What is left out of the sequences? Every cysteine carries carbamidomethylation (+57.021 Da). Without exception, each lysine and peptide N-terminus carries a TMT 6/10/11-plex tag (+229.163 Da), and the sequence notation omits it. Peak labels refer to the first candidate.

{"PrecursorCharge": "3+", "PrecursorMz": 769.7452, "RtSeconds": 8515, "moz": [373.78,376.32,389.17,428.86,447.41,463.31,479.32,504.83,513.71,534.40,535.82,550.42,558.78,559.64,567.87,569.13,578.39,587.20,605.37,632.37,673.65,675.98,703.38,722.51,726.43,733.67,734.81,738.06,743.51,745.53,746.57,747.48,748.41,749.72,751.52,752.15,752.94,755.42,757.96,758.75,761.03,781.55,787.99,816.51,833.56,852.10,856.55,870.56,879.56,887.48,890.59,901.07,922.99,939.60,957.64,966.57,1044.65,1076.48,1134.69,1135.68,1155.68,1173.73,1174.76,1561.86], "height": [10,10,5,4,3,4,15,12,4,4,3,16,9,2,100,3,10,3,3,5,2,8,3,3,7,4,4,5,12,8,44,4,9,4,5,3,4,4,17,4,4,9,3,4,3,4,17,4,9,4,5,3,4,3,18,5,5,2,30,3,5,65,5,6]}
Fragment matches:
567.87 → y9^2
1173.73 → b9
746.57 → y5
1134.69 → y9
957.64 → b7
856.55 → b6
550.42 → y3
479.32 → b7^2
743.51 → b5
578.39 → b9-18^2
376.32 → y1
373.78 → y5^2
879.56 → b15^2
781.55 → b13^2
675.98 → y11^2
1561.86 → b13
738.06 → b12^2
1155.68 → b9-18
1044.65 → b8
1174.76 → b9 isotope
890.59 → y7
747.48 → y5 isotope
816.51 → y6-17
463.31 → y2
922.99 → b16^2
870.56 → b15-18^2
939.60 → b7-18
833.56 → y6
1135.68 → y9 isotope
Putative peptide: EVDGLLTSEPM(+15.99)GSPVSSK [99%]
Modified residues: oxidation on M11
Elemental formula: C93[13C]8H169N21[15N]2O35S
Monoisotopic mass: 2306.2081 Da
Share of listed intensity explained: 72%
Cleavages seen: 11 of 17
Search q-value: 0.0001
Protein: Ataxin-2-like protein (ATXN2L, Q8WWM7)
Residues: 582-599
Protein's organism: Homo sapiens

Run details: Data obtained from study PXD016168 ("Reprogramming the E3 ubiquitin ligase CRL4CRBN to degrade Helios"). Organism: Homo sapiens. Sample conditions: run type: fraction series; strain: Jurkat; material: cells; health: T-cell acute lymphoblastic leukemia cell line; time: 4 hours; tmt channels: vehicle (DMSO) x3, ALV1 1 µM, ALV2 1 µM; fraction: 14. Protease: trypsin. Instrument: Orbitrap Fusion Lumos, CID. Low-resolution MS/MS; allow 0.5 m/z on fragment masses.